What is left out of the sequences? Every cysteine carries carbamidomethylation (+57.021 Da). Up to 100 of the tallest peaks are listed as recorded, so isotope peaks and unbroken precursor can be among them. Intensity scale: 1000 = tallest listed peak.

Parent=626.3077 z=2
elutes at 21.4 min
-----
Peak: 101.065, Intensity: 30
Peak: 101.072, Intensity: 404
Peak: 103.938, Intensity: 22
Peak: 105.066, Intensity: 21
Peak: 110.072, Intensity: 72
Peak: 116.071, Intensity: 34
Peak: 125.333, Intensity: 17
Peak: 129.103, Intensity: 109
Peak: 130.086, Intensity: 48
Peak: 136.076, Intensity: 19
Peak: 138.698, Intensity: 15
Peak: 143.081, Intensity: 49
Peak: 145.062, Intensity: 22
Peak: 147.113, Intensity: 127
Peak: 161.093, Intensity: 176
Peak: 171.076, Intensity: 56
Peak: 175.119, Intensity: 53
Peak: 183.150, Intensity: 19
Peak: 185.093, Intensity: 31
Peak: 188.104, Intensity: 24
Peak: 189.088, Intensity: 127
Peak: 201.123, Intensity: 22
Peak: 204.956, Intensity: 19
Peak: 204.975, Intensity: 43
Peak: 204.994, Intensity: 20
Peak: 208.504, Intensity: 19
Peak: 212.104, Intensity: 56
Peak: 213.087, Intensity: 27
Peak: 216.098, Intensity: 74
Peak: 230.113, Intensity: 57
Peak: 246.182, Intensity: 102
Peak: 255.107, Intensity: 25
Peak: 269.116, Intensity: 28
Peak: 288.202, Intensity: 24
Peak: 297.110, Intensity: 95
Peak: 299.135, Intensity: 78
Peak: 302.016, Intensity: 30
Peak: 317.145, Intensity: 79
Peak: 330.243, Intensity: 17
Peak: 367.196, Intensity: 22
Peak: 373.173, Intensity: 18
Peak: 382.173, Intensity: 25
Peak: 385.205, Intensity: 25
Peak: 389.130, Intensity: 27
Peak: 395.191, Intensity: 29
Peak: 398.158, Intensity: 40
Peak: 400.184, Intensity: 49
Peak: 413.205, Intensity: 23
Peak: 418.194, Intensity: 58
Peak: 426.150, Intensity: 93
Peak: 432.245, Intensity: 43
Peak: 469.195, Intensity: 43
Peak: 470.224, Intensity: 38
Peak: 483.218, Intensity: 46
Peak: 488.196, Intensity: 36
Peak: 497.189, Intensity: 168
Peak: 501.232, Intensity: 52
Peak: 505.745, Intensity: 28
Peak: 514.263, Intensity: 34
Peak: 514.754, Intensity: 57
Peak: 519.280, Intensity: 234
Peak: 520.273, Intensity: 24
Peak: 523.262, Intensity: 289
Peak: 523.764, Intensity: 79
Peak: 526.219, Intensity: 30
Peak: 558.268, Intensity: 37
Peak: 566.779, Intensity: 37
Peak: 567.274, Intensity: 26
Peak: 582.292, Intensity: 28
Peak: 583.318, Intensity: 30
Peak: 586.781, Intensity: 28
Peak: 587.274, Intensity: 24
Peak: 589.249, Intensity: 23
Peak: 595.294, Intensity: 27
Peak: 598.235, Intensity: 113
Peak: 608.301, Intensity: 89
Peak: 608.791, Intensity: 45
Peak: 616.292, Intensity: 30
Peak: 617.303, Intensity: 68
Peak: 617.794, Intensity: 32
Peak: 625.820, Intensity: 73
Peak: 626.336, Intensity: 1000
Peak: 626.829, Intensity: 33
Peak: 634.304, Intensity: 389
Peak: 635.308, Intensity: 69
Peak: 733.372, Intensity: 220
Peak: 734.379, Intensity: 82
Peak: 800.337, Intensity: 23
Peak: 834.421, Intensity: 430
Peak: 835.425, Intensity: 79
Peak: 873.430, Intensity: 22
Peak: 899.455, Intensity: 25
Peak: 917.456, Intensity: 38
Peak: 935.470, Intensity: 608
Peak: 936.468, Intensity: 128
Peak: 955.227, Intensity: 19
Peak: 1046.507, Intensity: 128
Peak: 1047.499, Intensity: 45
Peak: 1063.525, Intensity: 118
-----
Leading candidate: TSQTTVDSGEVK
Chance of being right: 99%
Elemental formula: C50H86N14O23
Calculated mass: 1250.5990 Da
Intensity explained: 60%
Backbone bonds with an ion: 9 of 11
Protein's organism: Homo sapiens
Cleavage: one end was not made by the enzyme
Fragment assignments: 935.470 = y9, 834.421 = y8, 101.072 = immonium Q, 634.304 = y6, 523.262 = y10-H2O(2+), 519.280 = y5, 733.372 = y7, 161.093 = a2, 936.468 = y9 isotope, 1046.507 = y10-NH3, 147.113 = y1, 189.088 = b2, 1063.525 = y10, 129.103 = y1-H2O, 246.182 = y2, 734.379 = y7 isotope, 317.145 = b3, 835.425 = y8 isotope, 523.764 = y10-H2O(2+) isotope, 299.135 = b3-H2O, 216.098 = SQ internal, 635.308 = y6 isotope, 617.303 = prec-H2O(2+), 418.194 = b4, 230.113 = QT internal, 212.104 = QT-H2O internal, 171.076 = b2-H2O, 501.232 = b5-H2O, 400.184 = b4-H2O, 130.086 = y1-NH3, 432.245 = y4, 917.456 = y9-H2O, 566.779 = y11-H2O(2+), 617.794 = prec-NH3(2+), 616.292 = y6-H2O, 389.130 = DSGE internal, 188.104 = SQ-CO internal, 145.062 = SG internal, 201.123 = TV internal, 373.173 = SGEV internal

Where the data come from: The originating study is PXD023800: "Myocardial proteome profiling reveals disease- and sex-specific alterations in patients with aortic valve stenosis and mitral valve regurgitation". This one is from Homo sapiens. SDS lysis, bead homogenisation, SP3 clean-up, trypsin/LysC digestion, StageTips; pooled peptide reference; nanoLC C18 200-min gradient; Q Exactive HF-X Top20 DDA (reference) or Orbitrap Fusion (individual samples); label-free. Recorded for this sample: run type: pooled QC; method: Q Exactive HF-X, label-free data-dependent acquisition, unfractionated. Cleavage enzyme: trypsin. Fragmentation | HCD.